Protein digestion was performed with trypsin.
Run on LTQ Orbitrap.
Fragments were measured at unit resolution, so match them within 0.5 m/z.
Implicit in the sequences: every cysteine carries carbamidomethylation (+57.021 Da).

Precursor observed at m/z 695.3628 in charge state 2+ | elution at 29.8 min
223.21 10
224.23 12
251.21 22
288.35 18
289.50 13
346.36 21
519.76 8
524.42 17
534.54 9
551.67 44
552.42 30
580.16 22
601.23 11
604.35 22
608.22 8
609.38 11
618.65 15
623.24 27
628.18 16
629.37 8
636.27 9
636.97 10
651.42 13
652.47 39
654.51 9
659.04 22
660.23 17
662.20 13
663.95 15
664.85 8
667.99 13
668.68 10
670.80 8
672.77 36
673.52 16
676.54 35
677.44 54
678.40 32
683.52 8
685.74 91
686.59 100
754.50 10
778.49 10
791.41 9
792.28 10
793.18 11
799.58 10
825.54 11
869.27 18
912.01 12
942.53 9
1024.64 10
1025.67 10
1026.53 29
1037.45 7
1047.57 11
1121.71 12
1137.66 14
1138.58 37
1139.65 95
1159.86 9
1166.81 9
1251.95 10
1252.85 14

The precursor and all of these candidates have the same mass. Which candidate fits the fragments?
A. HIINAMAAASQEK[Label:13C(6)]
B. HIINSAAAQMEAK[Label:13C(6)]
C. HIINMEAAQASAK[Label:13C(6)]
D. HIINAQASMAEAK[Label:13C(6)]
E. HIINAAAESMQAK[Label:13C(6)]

The peptide is HIINSAAAQMEAK[Label:13C(6)] (B).

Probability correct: 0.99
Assignments: 224.23 (y2+) | 683.52 (y6+) | 754.50 (y7+) | 825.54 (y8+) | 1026.53 (y10+) | 1139.65 (y11+) | 1252.85 (y12+) | 251.21 (b2+) | 636.27 (b6+) | 778.49 (b8+) | 1037.45 (b10+) | 519.76 (b10++) | 1121.71 (y11-H2O+) | 346.36 (b3-H2O+) | 223.21 (a2+) | 608.22 (a6+) | 686.59 (precursor-H2O++)